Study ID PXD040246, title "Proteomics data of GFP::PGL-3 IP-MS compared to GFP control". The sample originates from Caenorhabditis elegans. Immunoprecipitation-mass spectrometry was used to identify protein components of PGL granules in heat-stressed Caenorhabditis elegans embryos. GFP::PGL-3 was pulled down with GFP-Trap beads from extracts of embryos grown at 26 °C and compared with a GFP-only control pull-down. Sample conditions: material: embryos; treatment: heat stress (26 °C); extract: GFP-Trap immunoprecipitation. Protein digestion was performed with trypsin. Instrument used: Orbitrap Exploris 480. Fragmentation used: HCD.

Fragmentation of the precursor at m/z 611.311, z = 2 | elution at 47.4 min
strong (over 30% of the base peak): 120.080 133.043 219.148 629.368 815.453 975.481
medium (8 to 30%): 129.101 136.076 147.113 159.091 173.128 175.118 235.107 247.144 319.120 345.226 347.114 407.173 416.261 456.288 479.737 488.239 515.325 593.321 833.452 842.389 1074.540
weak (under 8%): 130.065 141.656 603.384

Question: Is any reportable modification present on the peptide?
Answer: Yes. Reportable: carbamidomethylation on C3.

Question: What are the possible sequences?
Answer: {"FVC[Carbamidomethyl]WNVAGLR": 0.99}

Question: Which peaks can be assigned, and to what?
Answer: 120.080 imm. F, 133.043 imm. C(cam), 159.091 imm. W, 175.118 y1, 219.148 a2, 247.144 b2, 319.120 internal C[Carbamidomethyl]W-CO, 345.226 y3, 347.114 internal C[Carbamidomethyl]W, 407.173 b3, 416.261 y4, 479.737 y8-NH3++, 488.239 y8++, 515.325 y5, 629.368 y6, 815.453 y7, 975.481 y8, 1074.540 y9

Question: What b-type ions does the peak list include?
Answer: b2 and b3.

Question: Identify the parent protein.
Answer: exodeoxyribonuclease III (exo-3, G5EBR7), residues 36 to 45.

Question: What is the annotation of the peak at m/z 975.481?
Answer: Assignment for m/z 975.481: y8, i.e. the last 8 residues (CWNVAGLR), charge 1+.